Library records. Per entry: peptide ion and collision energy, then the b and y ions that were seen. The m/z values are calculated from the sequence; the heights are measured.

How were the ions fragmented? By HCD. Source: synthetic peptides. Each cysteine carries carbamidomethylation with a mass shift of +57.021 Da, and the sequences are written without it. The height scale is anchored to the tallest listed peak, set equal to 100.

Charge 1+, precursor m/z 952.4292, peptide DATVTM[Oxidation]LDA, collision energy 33
187.071=20% b2
205.082=5% y2
288.119=100% b3
318.166=15% y3
387.187=31% b4
465.201=39% y4
488.235=43% b5
566.249=45% y5
635.271=23% b6
665.317=4% y6
748.355=11% b7
863.382=1% b8

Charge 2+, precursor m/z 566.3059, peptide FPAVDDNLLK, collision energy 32
147.113=14% y1
245.128=20% b2
260.197=11% y2
316.166=10% b3
373.281=3% y3
415.234=2% b4
487.324=9% y4
492.772=100% y9^2
530.261=2% b5
602.351=12% y5
717.378=32% y6
759.331=5% b7
816.446=51% y7
872.415=4% b8
887.483=81% y8
984.536=21% y9

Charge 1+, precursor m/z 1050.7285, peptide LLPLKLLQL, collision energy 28
227.175=5% b2
260.160=1% y2
324.228=12% b3
437.312=8% b4
486.329=1% y4
565.407=55% b5
614.424=25% y5
678.491=100% b6
727.508=2% y6
791.575=99% b7
824.560=85% y7
919.634=56% b8
937.644=5% y8

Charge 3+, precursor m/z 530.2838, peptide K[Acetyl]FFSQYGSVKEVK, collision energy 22
147.113=4% y1
246.181=19% y2
318.181=19% b2
373.724=2% y7^2
455.256=3% y8^2
465.250=6% b3
503.319=2% y4
519.285=3% y9^2
552.282=2% b4
562.801=18% y10^2
636.335=100% y11^2
672.335=38% b11^2
680.340=7% b5
689.419=3% y6
709.869=21% y12^2
721.869=2% b12^2
746.441=10% y7
909.504=4% y8

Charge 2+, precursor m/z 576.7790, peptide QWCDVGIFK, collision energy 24
147.113=20% y1
294.181=68% y2
315.145=21% b2
407.265=8% y3
419.710=47% y7^2
464.287=88% y4
475.176=3% b3
512.750=10% y8^2
563.355=44% y5
590.203=2% b4
678.382=77% y6
838.413=100% y7
859.377=3% b7
1006.445=3% b8
1024.492=7% y8

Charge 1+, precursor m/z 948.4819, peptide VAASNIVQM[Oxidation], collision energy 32
166.053=22% y1
171.113=21% b2
242.150=27% b3
294.112=66% y2
329.182=15% b4
393.180=29% y3
443.225=58% b5
506.264=5% y4
556.309=100% b6
655.377=15% b7
783.436=4% b8

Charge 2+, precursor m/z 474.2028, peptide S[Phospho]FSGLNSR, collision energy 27
175.119=14% y1
262.151=17% y2
315.074=17% b2
317.169=4% y6^2
376.194=58% y3
402.106=8% b3
489.278=37% y4
546.299=94% y5
633.331=100% y6

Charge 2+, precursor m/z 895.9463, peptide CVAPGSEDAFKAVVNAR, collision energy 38
175.119=22% y1
246.156=8% y2
260.106=100% b2
331.143=42% b3
360.199=17% y3
459.267=29% y4
545.804=3% y10^2
558.336=31% y5
610.325=25% y11^2
629.373=72% y6
682.352=14% y13^2
730.878=56% y14^2
757.468=56% y7
766.397=11% y15^2
904.536=46% y8
975.573=72% y9
1090.600=33% y10
1219.643=12% y11
1306.675=13% y12
1363.696=24% y13
1460.749=60% y14
1531.786=5% y15

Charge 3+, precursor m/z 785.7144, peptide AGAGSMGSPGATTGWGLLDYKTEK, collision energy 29
129.066=14% b2
147.113=10% y1
200.103=9% b3
257.124=10% b4
276.155=4% y2
334.684=2% y5^2
344.156=11% b5
377.203=17% y3
392.198=2% y6^2
448.740=3% y7^2
475.197=4% b6
505.298=12% y4
533.793=5% y9^2
619.250=3% b8
626.832=4% y10^2
655.343=5% y11^2
668.361=23% y5
705.867=3% y12^2
756.391=7% y13^2
783.388=21% y6
791.909=2% y14^2
820.420=6% y15^2
844.362=3% b11
868.946=100% y16^2
896.472=21% y7
912.462=14% y17^2
940.973=31% y18^2
1006.493=14% y19^2
1009.556=9% y8
1046.457=1% b13
1050.009=5% y20^2
1066.578=37% y9
1078.520=10% y21^2
1103.479=3% b14
1114.039=1% y22^2
1252.657=7% y10
1309.679=15% y11
1346.579=1% b16
1410.726=10% y12
1511.774=7% y13
1582.811=2% y14
1639.833=2% y15
1736.885=2% y16